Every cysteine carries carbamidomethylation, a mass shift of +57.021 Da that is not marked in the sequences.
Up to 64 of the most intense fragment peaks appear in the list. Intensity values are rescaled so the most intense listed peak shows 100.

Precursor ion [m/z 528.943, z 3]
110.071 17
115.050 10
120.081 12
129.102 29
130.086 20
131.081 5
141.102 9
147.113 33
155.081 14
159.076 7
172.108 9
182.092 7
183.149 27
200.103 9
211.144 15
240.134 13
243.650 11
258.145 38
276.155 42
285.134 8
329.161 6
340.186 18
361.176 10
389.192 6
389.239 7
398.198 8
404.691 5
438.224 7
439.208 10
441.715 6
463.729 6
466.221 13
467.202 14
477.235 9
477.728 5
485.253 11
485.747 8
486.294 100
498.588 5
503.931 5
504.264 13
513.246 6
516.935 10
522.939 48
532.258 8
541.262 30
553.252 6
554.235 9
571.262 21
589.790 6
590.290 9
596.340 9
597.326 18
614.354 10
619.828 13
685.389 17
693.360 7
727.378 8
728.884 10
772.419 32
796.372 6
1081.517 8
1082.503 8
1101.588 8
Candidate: QAFHSK(gg)SAQPIEK (99%)
Formula: C69H109N21O22 | Bonds covered: 12 of 12 | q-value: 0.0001 | Protein: Cyclin-dependent kinase 6 (Cdk6, Q64261) | Location: 252-264 | Species: Mus musculus | Precursor neutral mass: 1583.807 Da | Order not shown by the fragments: none
Identified fragments:
110.071: imm(H)
120.081: imm(F)
129.102: y1-H2O
130.086: y1-NH3
131.081: internal SA-CO
147.113: y1
159.076: internal SA
172.108: a2
182.092: b2-H2O
183.149: internal PI-CO
200.103: b2
211.144: internal PI
243.650: y4++
258.145: y2-H2O
276.155: y2
285.134: internal FH
329.161: b3-H2O
340.186: internal PIE
389.239: y3
398.198: b6-H2O++
441.715: b7-H2O++
466.221: b4-H2O
467.202: b4-NH3
477.235: b8-H2O++
477.728: b8-NH3++
486.294: y4
522.939: prec-H2O+++
541.262: b9-H2O++
553.252: b5-H2O
554.235: b5-NH3
571.262: b5
589.790: b10-H2O++
596.340: y5-H2O
597.326: y5-NH3
614.354: y5
619.828: y10++
685.389: y6
693.360: y11++
728.884: y12++
772.419: y7
796.372: b6-NH3
1081.517: b9-H2O
1082.503: b9-NH3
1101.588: y9

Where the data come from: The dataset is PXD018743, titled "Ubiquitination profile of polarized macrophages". This one is from Mus musculus. The sample: material: macrophages; treatment: vehicle (PBS); extract: K-ε-GG ubiquitin remnant peptide enrichment. The protease used was trypsin. The instrument in this experiment was Q Exactive; ions were fragmented by HCD.